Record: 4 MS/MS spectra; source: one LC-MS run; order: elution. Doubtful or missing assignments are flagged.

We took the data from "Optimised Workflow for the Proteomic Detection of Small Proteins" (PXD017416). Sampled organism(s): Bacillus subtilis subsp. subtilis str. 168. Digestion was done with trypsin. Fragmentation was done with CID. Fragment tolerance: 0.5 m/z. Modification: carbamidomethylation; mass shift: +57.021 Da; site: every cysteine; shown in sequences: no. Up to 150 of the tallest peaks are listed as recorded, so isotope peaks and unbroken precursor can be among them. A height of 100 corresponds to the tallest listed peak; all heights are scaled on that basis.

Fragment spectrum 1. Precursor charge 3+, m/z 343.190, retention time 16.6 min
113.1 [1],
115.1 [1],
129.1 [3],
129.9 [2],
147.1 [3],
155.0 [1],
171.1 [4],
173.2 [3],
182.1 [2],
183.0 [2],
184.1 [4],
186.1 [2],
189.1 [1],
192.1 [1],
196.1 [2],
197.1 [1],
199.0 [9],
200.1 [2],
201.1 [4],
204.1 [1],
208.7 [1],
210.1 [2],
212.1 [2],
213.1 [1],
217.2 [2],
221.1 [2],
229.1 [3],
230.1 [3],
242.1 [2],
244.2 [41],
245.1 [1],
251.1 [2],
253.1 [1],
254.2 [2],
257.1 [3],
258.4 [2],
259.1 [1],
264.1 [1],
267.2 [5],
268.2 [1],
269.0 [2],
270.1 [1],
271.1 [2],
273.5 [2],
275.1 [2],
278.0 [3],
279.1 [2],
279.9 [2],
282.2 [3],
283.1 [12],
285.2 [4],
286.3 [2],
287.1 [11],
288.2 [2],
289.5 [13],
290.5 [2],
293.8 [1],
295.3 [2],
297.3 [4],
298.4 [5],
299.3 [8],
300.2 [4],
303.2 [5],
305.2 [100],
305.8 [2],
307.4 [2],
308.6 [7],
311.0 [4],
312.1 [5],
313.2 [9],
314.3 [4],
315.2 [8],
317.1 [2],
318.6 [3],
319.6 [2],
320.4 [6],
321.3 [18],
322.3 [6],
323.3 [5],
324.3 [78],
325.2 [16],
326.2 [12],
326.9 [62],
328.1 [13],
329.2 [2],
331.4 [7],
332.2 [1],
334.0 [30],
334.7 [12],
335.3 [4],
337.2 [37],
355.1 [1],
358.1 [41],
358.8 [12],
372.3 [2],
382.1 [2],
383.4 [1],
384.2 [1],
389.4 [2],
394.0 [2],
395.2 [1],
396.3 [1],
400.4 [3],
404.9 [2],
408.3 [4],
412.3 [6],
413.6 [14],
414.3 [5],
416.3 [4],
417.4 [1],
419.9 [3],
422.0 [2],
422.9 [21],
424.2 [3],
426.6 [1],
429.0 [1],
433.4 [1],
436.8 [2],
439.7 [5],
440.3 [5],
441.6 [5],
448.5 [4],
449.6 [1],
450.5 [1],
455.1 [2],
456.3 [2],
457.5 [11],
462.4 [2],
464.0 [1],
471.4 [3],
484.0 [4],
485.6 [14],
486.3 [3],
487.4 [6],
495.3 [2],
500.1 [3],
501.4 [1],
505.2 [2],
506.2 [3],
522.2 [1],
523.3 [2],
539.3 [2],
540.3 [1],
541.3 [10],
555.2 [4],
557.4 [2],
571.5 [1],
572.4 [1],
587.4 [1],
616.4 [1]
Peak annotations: -
Candidate peptides: no confident match

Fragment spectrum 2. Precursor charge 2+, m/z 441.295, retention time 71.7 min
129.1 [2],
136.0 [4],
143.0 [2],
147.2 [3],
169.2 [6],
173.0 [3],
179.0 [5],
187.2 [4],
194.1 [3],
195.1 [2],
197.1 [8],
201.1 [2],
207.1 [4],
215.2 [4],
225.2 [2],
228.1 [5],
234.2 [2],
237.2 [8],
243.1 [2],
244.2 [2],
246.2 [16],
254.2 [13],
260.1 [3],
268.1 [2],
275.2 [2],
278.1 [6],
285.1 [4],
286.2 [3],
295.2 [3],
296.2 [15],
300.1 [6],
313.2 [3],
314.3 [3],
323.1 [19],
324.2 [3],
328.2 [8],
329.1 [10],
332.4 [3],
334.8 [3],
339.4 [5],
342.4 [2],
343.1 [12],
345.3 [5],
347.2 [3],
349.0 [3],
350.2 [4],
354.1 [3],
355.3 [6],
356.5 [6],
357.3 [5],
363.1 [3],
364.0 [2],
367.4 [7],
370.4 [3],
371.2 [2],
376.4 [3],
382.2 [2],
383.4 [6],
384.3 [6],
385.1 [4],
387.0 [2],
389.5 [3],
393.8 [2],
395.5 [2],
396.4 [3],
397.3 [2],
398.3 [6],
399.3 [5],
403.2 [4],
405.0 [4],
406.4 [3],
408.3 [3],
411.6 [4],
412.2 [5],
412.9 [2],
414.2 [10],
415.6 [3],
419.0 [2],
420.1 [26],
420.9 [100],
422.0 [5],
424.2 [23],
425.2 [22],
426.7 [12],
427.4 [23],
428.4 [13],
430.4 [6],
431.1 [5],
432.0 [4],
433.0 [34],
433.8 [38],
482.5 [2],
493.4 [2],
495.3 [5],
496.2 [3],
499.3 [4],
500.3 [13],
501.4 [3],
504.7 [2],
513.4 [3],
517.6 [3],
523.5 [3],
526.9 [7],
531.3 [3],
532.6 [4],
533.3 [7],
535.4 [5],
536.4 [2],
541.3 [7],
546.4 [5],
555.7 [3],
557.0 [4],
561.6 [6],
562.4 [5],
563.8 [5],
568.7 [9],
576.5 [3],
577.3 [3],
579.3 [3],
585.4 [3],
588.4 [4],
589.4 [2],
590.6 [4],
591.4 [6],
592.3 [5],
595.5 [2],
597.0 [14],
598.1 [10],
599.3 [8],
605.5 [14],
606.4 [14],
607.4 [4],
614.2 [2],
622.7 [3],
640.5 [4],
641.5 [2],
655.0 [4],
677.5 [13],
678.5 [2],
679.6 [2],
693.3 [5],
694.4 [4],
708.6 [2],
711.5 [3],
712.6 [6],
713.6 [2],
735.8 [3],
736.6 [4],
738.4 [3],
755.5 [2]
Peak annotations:
m/z 147.2: y1+
m/z 246.2: y2+
m/z 343.1: y3+
m/z 355.3: b3+
Candidate peptides: {"QLLALPVK": "very low"}

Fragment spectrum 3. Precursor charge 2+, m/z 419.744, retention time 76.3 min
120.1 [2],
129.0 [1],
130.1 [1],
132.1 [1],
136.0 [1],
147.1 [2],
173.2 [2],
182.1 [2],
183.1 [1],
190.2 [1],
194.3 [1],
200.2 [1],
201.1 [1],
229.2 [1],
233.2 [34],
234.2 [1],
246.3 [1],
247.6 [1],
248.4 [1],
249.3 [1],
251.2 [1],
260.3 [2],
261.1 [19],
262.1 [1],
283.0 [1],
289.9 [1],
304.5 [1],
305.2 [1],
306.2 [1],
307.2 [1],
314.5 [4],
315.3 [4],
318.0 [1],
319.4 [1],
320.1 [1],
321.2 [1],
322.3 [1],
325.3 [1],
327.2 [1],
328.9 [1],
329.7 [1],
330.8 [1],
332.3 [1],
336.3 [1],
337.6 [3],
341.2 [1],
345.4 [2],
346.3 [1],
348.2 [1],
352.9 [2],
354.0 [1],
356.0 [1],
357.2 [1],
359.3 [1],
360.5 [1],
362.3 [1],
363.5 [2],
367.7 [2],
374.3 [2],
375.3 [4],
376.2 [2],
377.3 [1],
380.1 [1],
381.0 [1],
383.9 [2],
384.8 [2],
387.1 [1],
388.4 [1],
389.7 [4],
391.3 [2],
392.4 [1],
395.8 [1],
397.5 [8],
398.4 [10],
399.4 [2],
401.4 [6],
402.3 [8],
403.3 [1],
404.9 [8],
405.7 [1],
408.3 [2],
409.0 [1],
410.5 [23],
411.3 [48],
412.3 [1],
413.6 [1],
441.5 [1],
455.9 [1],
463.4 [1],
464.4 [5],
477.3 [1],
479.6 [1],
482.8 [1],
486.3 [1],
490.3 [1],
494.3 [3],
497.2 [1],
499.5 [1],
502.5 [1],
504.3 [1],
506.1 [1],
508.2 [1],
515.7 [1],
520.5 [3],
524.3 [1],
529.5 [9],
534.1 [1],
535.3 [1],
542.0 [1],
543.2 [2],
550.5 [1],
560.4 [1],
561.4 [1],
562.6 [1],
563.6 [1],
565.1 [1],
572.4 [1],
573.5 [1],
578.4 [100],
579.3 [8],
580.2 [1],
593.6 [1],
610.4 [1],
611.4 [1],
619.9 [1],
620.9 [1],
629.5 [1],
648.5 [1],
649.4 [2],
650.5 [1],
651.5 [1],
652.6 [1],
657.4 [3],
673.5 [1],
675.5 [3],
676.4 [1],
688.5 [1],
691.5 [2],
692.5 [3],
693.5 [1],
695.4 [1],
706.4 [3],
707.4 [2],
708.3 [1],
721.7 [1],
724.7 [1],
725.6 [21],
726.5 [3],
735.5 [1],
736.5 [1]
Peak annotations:
m/z 120.1: F immonium
m/z 233.2: a2+
m/z 260.3: y2+
m/z 261.1: b2+
m/z 375.3: b3+
m/z 410.5: precursor-H2O++
m/z 464.4: y4+
m/z 578.4: y5+
m/z 675.5: b6-NH3+
m/z 676.4: b6-NH3+ isotope
m/z 692.5: b6+
m/z 693.5: b6+ isotope
m/z 725.6: y6+
m/z 726.5: y6+ isotope
Candidate peptides: {"LFNGFIK": "medium"}

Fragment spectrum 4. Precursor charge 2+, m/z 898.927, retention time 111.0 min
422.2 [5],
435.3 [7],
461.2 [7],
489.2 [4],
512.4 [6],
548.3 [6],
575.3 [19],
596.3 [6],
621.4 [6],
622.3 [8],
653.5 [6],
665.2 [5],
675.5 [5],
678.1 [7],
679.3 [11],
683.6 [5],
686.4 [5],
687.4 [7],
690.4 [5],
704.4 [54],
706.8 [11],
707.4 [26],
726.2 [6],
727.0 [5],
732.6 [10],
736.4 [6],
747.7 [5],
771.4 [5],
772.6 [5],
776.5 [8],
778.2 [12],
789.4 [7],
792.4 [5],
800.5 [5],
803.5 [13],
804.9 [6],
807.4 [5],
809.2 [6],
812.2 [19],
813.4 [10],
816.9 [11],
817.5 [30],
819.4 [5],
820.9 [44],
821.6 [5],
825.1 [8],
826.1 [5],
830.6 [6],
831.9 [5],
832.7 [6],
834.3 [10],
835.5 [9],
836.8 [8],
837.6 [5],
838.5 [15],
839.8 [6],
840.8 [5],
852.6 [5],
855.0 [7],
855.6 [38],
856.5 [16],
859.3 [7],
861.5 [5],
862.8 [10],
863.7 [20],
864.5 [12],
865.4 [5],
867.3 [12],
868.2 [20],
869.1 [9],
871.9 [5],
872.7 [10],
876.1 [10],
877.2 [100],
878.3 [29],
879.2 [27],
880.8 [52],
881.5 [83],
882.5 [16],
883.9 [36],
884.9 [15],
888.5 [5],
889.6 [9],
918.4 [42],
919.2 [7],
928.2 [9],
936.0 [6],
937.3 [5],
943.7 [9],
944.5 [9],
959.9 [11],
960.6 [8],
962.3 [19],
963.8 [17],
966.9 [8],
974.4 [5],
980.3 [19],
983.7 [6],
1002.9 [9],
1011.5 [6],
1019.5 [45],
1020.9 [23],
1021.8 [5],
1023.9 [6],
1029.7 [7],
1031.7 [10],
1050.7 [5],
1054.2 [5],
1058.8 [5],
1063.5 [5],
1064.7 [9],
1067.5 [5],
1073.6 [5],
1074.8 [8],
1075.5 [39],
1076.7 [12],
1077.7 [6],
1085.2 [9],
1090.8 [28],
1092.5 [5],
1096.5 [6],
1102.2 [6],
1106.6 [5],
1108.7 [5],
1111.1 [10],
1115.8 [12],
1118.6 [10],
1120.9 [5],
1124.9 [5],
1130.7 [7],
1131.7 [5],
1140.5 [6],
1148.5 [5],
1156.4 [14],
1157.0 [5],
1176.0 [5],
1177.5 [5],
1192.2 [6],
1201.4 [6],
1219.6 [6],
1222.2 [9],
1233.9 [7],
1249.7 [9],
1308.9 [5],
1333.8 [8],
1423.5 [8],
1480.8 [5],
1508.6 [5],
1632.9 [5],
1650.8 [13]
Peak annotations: -
Candidate peptides: no confident match